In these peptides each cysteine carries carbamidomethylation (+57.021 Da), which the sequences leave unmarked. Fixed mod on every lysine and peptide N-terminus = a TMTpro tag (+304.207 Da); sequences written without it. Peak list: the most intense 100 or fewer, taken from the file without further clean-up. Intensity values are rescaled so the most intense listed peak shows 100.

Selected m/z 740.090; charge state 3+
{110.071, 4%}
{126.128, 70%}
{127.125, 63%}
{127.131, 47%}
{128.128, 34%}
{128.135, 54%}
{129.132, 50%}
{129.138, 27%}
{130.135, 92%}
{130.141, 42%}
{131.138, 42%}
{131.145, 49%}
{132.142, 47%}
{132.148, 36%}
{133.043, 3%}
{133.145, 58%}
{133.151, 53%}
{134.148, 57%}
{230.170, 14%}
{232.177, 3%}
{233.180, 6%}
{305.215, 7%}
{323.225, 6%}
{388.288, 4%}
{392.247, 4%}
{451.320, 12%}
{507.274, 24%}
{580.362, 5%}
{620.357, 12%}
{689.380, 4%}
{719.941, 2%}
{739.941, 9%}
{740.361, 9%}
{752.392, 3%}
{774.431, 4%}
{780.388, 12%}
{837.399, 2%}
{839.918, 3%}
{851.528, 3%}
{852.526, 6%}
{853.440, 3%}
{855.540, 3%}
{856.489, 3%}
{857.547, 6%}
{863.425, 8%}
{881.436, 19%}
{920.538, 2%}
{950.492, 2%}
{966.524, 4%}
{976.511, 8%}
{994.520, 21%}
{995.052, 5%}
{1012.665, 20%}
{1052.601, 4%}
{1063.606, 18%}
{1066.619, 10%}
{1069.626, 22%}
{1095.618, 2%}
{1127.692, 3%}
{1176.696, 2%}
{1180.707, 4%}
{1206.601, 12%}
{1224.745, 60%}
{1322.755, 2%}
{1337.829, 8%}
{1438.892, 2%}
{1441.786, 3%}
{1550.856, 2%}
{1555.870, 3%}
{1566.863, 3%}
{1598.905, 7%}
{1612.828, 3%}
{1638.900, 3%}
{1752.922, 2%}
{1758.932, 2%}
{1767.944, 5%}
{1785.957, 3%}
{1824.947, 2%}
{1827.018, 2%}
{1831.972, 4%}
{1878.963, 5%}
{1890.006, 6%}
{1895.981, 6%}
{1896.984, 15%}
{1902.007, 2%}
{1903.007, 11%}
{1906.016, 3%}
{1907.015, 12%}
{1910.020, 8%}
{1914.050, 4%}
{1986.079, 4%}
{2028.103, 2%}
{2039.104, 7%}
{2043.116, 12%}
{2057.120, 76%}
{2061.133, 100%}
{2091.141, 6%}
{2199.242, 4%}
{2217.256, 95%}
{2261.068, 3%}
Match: SDICTLPDKEK (prob. 0.99)
Elemental formula: C78[13C]21H167N17[15N]6O30S | Calculated monoisotopic mass: 2217.2497 Da | Matched intensity: 66% | Bond coverage: 10 of 10 | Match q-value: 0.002 | Stretches of unproven order: none
Labelled peaks:
126.128: reporter ion
127.125: reporter ion
127.131: reporter ion
128.128: reporter ion
128.135: reporter ion
129.132: reporter ion
129.138: reporter ion
130.135: reporter ion
130.141: reporter ion
131.138: reporter ion
131.145: reporter ion
132.142: reporter ion
132.148: reporter ion
133.043: imm(C(cam))
133.145: reporter ion
133.151: reporter ion
134.148: reporter ion
305.215: whole tag
392.247: b1+
451.320: y1+
507.274: b2+
580.362: y2+
620.357: b3+
719.941: y7++
752.392: a4+
774.431: int. PDKE
780.388: b4+
853.440: a5+
863.425: b5-H2O+
881.436: b5+
966.524: a6+
976.511: b6-H2O+
994.520: b6+
1012.665: y3+
1127.692: y4+
1206.601: b8+
1224.745: y5+
1337.829: y6+
1598.905: y8+
1638.900: b9+
1767.944: b10+
1827.018: y10+

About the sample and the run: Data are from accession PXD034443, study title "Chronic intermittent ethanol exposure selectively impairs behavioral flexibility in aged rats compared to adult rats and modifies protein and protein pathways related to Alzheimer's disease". Sample: Rattus norvegicus. Recorded for this sample: material: hippocampus; time: young adult (8 weeks old at start); tmt mix: ethanol gavage and water gavage rats; fraction: 2. The peptides come from proteins digested with trypsin. Measurements were performed with Q Exactive HF as the instrument.